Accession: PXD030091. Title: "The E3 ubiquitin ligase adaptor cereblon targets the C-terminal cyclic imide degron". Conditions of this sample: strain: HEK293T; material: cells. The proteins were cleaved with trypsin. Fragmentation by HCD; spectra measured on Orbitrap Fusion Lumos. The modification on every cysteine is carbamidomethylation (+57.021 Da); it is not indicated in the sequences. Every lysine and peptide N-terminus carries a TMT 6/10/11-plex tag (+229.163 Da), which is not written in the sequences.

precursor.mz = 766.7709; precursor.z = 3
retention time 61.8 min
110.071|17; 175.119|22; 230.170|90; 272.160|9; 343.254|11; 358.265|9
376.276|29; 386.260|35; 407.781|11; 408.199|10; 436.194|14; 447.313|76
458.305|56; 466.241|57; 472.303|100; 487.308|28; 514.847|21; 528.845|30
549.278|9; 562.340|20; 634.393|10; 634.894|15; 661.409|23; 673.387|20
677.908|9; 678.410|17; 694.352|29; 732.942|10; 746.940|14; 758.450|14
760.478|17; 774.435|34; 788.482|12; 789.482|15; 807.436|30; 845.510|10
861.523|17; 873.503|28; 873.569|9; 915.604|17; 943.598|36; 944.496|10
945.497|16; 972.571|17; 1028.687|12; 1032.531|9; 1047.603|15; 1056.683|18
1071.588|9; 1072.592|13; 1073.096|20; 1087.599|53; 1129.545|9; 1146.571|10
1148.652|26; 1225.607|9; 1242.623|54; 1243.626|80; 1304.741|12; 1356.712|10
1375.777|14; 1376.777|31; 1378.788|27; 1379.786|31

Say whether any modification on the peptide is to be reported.
No modifications to list.

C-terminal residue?
Arginine [R].

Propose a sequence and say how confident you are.
LKNEIPNSHILDQYR (high, 99%)

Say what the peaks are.
175.119 y1, 466.241 y3, 694.352 y5, 807.436 y6, 944.496 y7, 1242.623 y10, 343.254 b1, 407.781 b3++, 943.598 b4, 472.303 b4++, 1056.683 b5, 528.845 b5++, 634.393 b7++, 677.908 b8++, 1225.607 y10-NH3, 915.604 a4, 1028.687 a5, 436.194 internal PNSH, 549.278 internal PNSHI, 110.071 imm. H, 230.170 tag ion, 634.894 b7++ M+1, 1243.626 y10 M+1